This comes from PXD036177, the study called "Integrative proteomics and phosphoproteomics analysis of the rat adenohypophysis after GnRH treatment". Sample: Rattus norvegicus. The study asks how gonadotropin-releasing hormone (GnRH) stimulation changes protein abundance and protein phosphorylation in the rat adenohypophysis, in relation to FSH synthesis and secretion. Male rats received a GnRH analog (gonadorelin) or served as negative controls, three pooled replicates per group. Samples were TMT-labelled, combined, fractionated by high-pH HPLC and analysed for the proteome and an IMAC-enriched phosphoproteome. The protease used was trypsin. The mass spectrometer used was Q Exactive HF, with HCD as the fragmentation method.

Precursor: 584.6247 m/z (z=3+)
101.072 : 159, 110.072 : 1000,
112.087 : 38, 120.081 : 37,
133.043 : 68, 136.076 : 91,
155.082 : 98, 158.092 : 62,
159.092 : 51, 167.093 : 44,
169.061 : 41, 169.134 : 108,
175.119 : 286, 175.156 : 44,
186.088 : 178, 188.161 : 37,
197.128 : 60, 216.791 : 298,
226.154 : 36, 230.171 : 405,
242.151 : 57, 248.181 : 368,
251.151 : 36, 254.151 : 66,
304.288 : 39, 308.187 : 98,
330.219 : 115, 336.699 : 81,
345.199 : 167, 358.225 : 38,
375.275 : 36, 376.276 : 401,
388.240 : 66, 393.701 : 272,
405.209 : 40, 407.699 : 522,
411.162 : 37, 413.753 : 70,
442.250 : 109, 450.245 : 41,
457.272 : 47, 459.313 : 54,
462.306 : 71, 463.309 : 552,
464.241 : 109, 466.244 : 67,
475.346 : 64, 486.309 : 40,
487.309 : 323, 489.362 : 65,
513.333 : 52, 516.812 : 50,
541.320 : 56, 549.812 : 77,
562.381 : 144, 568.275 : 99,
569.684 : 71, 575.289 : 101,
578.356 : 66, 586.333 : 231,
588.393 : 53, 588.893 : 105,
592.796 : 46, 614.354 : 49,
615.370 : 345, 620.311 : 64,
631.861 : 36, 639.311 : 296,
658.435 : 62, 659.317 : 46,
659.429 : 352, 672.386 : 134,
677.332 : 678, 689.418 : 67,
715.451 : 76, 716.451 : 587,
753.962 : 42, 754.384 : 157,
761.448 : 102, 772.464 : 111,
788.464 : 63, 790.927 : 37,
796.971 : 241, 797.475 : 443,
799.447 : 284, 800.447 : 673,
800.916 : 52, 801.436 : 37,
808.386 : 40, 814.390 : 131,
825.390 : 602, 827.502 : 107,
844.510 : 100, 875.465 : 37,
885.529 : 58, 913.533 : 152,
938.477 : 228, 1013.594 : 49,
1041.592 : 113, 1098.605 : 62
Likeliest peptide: [TMT6plex]-DSSTGHLWAYTER - 0.99
Theoretical neutral mass: 1750.8478 Da | Precursor error: +2.6 ppm | Explained intensity: 33% | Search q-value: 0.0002 | From protein: Vacuolar protein sorting-associated protein 18 homolog (Vps18, F7F0E9) | Residues: 372-384 | Precursor neutral mass: 1750.852 Da | Stretches of unproven order: S2-T4, T11-E12
Explained peaks:
175.119: y1+
405.209: y3+
568.275: y4+
639.311: y5+
825.390: y6+
938.477: y7+
345.199: b1+
620.311: b4+
677.332: b5+
814.390: b6+
407.699: b6++
464.241: b7++
592.796: b9++
158.092: y1-NH3+
659.317: b5-H2O+
110.072: H immonium
112.087: R-NH3 immonium
136.076: Y immonium
159.092: W immonium
230.171: cleaved tag